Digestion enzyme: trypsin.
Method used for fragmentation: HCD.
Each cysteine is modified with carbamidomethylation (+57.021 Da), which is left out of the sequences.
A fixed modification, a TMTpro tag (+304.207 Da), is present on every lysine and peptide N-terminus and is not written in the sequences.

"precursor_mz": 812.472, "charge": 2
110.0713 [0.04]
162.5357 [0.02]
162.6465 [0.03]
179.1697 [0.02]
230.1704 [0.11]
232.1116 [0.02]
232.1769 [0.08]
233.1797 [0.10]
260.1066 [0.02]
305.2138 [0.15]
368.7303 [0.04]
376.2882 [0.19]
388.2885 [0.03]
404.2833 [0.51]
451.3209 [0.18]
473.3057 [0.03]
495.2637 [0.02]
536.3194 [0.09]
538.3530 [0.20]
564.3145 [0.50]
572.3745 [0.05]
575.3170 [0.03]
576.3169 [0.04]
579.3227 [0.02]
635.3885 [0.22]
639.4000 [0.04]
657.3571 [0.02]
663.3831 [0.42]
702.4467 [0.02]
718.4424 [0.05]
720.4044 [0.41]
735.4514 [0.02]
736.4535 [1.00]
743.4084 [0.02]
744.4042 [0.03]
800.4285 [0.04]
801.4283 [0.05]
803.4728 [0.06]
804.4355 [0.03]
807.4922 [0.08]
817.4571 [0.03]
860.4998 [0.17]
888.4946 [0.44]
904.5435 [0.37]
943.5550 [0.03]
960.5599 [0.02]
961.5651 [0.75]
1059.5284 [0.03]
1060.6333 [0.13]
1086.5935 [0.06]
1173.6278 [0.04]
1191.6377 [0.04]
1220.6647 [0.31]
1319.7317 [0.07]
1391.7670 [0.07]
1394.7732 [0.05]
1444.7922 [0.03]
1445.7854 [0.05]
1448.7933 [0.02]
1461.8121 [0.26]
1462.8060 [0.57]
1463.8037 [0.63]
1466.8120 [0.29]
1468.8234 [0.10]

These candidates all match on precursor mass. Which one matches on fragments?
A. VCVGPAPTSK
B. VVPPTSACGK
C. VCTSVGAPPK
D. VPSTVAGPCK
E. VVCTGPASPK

A
Matching the b and y ions to the spectrum gives 17 for A, 4 for B, 6 for C, 4 for D and 7 for E.

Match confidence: high
Identified fragments:
  232.1116 CV-CO internal
  260.1066 CV internal
  305.2138 cleaved tag
  376.2882 a1
  404.2833 b1
  451.3209 y1
  536.3194 a2
  538.3530 y2
  564.3145 b2
  635.3885 a3
  639.4000 y3
  663.3831 b3
  718.4424 y4-H2O
  720.4044 b4
  736.4535 y4
  803.4728 precursor-H2O 2+
  807.4922 y5
  817.4571 b5
  860.4998 a6
  888.4946 b6
  904.5435 y6
  943.5550 y7-H2O
  961.5651 y7
  1060.6333 y8
  1086.5935 b8
  1173.6278 b9
  1220.6647 y9